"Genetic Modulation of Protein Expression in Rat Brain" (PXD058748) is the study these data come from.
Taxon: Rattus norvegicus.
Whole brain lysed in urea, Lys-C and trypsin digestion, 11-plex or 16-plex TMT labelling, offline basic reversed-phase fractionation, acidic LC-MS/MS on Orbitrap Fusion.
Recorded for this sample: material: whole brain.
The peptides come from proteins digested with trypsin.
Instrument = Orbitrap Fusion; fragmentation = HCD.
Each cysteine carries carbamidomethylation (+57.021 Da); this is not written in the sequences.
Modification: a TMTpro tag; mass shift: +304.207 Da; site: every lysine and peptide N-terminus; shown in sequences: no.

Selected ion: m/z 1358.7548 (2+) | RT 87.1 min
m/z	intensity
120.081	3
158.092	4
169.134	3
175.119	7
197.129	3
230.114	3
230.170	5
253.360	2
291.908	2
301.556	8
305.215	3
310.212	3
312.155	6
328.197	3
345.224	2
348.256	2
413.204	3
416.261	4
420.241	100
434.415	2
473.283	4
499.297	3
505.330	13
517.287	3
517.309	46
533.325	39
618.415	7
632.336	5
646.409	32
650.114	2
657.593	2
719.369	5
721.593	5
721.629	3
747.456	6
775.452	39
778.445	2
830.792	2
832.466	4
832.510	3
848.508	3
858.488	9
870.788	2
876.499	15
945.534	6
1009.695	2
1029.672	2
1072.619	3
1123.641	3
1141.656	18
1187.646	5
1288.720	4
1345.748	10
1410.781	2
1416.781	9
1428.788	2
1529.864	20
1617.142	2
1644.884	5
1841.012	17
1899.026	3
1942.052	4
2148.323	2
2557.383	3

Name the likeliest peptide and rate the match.
DILETPVDLAGFPVLLSDTAGLR [confident, 99%]

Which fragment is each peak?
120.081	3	imm F
158.092	4	y1-NH3
169.134	3	int PV-CO
175.119	7	y1
197.129	3	int PV
230.114	3	int TAG
230.170	5	unassigned
253.360	2	unassigned
291.908	2	unassigned
301.556	8	unassigned
305.215	3	cleaved tag
310.212	3	int PVL
312.155	6	int PVD
328.197	3	y3-NH3
345.224	2	y3
348.256	2	unassigned
413.204	3	int TPVD
416.261	4	y4
420.241	100	b1
434.415	2	unassigned
473.283	4	unassigned
499.297	3	y5-H2O
505.330	13	a2
517.287	3	unassigned
517.309	46	y5
533.325	39	b2
618.415	7	a3
632.336	5	y6
646.409	32	b3
650.114	2	unassigned
657.593	2	unassigned
719.369	5	y7
721.593	5	unassigned
721.629	3	unassigned
747.456	6	a4
775.452	39	b4
778.445	2	unassigned
830.792	2	unassigned
832.466	4	unassigned
832.510	3	unassigned
848.508	3	a5
858.488	9	b5-H2O
870.788	2	unassigned
876.499	15	b5
945.534	6	y9
1009.695	2	unassigned
1029.672	2	unassigned
1072.619	3	b7
1123.641	3	y11-H2O
1141.656	18	y11
1187.646	5	b8
1288.720	4	y12
1345.748	10	y13
1410.781	2	b11-H2O
1416.781	9	y14
1428.788	2	b11
1529.864	20	y15
1617.142	2	unassigned
1644.884	5	y16
1841.012	17	y18
1899.026	3	unassigned
1942.052	4	y19
2148.323	2	unassigned
2557.383	3	unassigned

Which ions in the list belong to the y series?
y1, y3, y4, y5, y6, y7, y9, y11, y12, y13, y14, y15, y16, y18 and y19.

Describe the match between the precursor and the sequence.
Calculated m/z: 1358.7582; error: -2.5 ppm.